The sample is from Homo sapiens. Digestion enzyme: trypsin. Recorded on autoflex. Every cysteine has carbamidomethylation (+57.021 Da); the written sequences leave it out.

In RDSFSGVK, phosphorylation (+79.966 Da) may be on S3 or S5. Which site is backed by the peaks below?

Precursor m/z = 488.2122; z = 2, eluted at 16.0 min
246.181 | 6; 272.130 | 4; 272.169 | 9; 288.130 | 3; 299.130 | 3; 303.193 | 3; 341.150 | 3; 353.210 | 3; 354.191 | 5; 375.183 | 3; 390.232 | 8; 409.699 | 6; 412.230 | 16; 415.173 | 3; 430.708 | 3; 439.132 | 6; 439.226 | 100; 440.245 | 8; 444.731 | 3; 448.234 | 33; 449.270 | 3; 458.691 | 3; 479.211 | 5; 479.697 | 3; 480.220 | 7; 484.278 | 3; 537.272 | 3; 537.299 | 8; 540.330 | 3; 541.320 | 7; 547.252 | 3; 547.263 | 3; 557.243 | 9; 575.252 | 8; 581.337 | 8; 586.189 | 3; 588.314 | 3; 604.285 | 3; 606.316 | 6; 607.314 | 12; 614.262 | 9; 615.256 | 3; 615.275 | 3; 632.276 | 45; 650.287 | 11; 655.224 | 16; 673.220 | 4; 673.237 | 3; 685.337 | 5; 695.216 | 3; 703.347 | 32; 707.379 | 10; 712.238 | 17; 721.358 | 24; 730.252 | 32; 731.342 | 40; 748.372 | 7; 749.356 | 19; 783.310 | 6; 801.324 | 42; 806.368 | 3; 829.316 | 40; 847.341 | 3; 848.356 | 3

The site is S3, and the peptide is written RDS[+79.9663]FSGVK. The fragment evidence, y4 at 390.232, b3 at 439.132 and y5 at 537.299, agrees with S3 but not with S5.

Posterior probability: 0.99
Marked peaks:
246.181 → y2
272.130 → b2
288.130 → b5-H3PO4++
341.150 → b3-H3PO4
390.232 → y4
415.173 → b7++
439.132 → b3
439.226 → precursor-H3PO4++
479.211 → precursor-H2O++
479.697 → precursor-NH3++
537.299 → y5
575.252 → b5-H3PO4
586.189 → b4
606.316 → y6-H3PO4
632.276 → b6-H3PO4
655.224 → b5-H2O
673.237 → b5
712.238 → b6-H2O
721.358 → y7-H3PO4
730.252 → b6
731.342 → b7-H3PO4
801.324 → y7-H2O
829.316 → b7